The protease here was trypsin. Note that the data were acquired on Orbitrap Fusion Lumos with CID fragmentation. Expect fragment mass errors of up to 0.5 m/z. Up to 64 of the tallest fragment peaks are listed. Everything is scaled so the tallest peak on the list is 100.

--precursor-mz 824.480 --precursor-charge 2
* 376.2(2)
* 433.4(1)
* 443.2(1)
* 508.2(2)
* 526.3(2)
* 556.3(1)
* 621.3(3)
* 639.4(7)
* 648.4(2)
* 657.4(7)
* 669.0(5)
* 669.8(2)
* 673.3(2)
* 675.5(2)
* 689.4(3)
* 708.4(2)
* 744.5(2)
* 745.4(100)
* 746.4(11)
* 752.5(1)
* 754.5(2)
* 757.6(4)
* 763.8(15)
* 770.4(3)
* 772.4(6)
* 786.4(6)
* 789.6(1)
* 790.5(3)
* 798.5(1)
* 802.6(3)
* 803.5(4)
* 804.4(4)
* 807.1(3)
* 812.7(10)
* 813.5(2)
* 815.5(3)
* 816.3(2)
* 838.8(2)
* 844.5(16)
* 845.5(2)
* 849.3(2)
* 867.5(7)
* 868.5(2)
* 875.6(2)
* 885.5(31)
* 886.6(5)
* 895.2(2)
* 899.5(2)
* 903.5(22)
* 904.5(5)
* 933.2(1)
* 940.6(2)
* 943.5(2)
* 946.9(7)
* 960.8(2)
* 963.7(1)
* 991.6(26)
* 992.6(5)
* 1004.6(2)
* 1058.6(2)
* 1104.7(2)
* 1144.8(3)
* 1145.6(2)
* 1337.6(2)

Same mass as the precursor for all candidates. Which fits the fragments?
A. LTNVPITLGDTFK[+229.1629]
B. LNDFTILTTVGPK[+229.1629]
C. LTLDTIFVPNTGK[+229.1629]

C (LTLDTIFVPNTGK[+229.1629]). Matched b and y ions stand at 1 for A, 1 for B and 11 for C.

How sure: 0.99
Ions assigned:
* 376.2 = y1+
* 526.3 = b5-H2O+
* 639.4 = b6-H2O+
* 648.4 = y4+
* 657.4 = b6+
* 745.4 = y5+
* 746.4 = y5+ isotope
* 786.4 = b7-H2O+
* 804.4 = b7+
* 815.5 = precursor-H2O++
* 844.5 = y6+
* 845.5 = y6+ isotope
* 885.5 = b8-H2O+
* 886.6 = b8-H2O+ isotope
* 903.5 = b8+
* 904.5 = b8+ isotope
* 991.6 = y7+
* 992.6 = y7+ isotope
* 1104.7 = y8+